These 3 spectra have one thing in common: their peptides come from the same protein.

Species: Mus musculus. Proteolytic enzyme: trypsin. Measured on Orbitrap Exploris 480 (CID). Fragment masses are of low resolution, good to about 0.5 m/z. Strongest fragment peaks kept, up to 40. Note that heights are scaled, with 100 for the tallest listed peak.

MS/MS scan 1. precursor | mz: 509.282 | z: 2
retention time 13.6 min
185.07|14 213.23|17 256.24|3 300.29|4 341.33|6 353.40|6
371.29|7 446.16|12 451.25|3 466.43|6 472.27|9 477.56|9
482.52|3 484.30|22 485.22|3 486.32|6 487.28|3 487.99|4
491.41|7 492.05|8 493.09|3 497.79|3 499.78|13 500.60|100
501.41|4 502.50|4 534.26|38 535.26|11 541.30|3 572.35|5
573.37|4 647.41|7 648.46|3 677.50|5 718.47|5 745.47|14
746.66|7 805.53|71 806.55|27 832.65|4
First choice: VISALGDQSK
Match confidence: firm, 99%
Matched peaks:
m/z 213.23: b2
m/z 300.29: b3
m/z 353.40: b4-H2O
m/z 371.29: b4
m/z 466.43: b5-H2O
m/z 484.30: b5
m/z 485.22: b5 M+1
m/z 500.60: precursor-H2O^2+
m/z 534.26: y5
m/z 535.26: y5 M+1
m/z 541.30: b6
m/z 647.41: y6
m/z 648.46: y6 M+1
m/z 718.47: y7
m/z 805.53: y8
m/z 806.55: y8 M+1

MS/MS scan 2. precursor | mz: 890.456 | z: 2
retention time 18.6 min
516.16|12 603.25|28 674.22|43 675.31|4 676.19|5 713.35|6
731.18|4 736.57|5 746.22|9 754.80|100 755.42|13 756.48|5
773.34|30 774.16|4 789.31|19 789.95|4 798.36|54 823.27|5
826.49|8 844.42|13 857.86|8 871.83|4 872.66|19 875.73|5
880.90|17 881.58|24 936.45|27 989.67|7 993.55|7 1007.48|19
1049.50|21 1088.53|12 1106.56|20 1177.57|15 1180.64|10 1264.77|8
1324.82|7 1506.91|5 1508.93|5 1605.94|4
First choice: ALSPSGSMLYVASGNAVR
Match confidence: firm, 99%
Matched peaks:
m/z 516.16: y5
m/z 603.25: y6
m/z 674.22: y7
m/z 675.31: y7 M+1
m/z 713.35: b8-H2O
m/z 731.18: b8
m/z 754.80: y15^2+
m/z 755.42: y8-H2O
m/z 756.48: y8-H2O M+1
m/z 773.34: y8
m/z 774.16: y8 M+1
m/z 789.31: y16-H2O^2+
m/z 798.36: y16^2+
m/z 826.49: b9-H2O
m/z 844.42: b9
m/z 881.58: precursor-H2O^2+
m/z 936.45: y9
m/z 1007.48: b10
m/z 1049.50: y10
m/z 1088.53: b11-H2O
m/z 1106.56: b11
m/z 1177.57: b12
m/z 1180.64: y11
m/z 1264.77: b13
m/z 1605.94: b17

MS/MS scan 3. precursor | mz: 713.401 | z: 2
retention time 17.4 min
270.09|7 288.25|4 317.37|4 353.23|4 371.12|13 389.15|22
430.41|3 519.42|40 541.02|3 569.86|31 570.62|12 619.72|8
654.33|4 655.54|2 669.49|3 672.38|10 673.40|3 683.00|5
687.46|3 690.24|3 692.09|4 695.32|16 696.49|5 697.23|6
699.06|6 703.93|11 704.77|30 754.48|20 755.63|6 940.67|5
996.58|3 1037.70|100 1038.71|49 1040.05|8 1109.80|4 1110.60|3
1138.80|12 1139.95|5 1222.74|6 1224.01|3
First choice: TSVTPGEPQVLLGK
Match confidence: firm, 99%
Matched peaks:
m/z 270.09: b3-H2O
m/z 288.25: b3
m/z 317.37: y3
m/z 371.12: b4-H2O
m/z 389.15: b4
m/z 430.41: y4
m/z 519.42: y10^2+
m/z 569.86: y11^2+
m/z 619.72: y12^2+
m/z 654.33: b7-H2O
m/z 672.38: b7
m/z 673.40: b7 M+1
m/z 704.77: precursor-H2O^2+
m/z 754.48: y7
m/z 755.63: y7 M+1
m/z 940.67: y9
m/z 996.58: b10
m/z 1037.70: y10
m/z 1038.71: y10 M+1
m/z 1109.80: b11
m/z 1110.60: b11 M+1
m/z 1138.80: y11
m/z 1139.95: y11 M+1
m/z 1222.74: b12

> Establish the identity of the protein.
Kinesin-like protein KIF21B (Kif21b, Q9QXL1).